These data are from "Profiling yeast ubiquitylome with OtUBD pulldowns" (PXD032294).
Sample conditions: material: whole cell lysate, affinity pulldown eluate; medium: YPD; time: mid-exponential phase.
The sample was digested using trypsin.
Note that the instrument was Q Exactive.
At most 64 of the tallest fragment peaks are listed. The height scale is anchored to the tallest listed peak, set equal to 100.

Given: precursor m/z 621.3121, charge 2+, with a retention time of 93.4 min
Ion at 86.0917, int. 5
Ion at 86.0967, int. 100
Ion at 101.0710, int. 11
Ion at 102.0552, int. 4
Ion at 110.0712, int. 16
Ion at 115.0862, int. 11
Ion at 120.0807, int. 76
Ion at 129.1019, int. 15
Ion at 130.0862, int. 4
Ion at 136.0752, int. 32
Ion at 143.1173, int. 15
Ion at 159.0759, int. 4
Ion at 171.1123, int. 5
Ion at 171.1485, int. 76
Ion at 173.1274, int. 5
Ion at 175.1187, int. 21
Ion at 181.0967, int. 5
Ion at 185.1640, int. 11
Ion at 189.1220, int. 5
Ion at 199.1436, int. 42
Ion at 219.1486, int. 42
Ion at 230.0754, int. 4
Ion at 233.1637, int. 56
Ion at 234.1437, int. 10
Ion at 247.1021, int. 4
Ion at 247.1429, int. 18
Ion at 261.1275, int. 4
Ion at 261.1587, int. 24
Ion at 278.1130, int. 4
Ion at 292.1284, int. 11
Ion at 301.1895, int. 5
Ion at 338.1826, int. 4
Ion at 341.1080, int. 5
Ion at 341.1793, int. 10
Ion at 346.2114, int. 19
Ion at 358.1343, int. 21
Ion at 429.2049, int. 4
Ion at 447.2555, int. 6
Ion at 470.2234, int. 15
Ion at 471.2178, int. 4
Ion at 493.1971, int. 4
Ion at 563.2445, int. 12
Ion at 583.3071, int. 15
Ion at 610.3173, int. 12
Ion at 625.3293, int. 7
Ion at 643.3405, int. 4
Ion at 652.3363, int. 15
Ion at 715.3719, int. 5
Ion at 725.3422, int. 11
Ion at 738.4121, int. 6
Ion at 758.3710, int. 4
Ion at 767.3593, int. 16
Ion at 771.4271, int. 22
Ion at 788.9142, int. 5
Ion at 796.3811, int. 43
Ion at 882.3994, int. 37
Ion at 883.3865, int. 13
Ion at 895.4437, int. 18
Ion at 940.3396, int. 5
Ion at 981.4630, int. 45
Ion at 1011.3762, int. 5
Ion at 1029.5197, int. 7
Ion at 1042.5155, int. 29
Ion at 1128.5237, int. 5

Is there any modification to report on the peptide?
Modifications to report: none.

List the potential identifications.
LFVDDTNVYR
Reliability: confident

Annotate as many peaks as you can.
175.1187 y1 +R; 338.1826 y2 +Y; 652.3363 y5 +TNV; 767.3593 y6 +D; 882.3994 y7 +D; 981.4630 y8 +V; 1128.5237 y9 +F; 261.1587 b2 +LF; 233.1637 a2; 219.1486 FV-CO internal; 247.1429 FV internal; 86.0967 immonium L/I; 120.0807 immonium F; 136.0752 immonium Y

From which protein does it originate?
Pre-mRNA-splicing factor 8 (PRP8, P33334), residues 1850 to 1859.

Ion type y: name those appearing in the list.
y1, y2, y5, y6, y7, y8 and y9.

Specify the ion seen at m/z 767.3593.
Identity of m/z 767.3593: y6 - the last 6 residues (DTNVYR), charge 1+.

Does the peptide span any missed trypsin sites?
No missed cleavages.